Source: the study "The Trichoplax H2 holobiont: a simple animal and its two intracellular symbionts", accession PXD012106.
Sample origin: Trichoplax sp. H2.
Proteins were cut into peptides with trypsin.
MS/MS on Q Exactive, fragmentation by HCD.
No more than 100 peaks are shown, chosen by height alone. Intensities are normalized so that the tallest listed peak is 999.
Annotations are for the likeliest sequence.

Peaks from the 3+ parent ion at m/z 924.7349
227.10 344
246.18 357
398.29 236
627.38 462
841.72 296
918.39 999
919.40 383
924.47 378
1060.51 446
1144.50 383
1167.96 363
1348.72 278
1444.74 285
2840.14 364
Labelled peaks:
- y2 +VK, 246.18
- y6, 627.38
- y10, 1060.51
- b8, 918.39
- b10 +PE, 1144.50
- internal PE, 227.10
- b8 M+1, 919.40
Proposed peptide: KATNDC[Carbamidomethyl]DLPEYC[Carbamidomethyl]SGTSADC[Carbamidomethyl]PANVVK
Assignment confidence: 0.60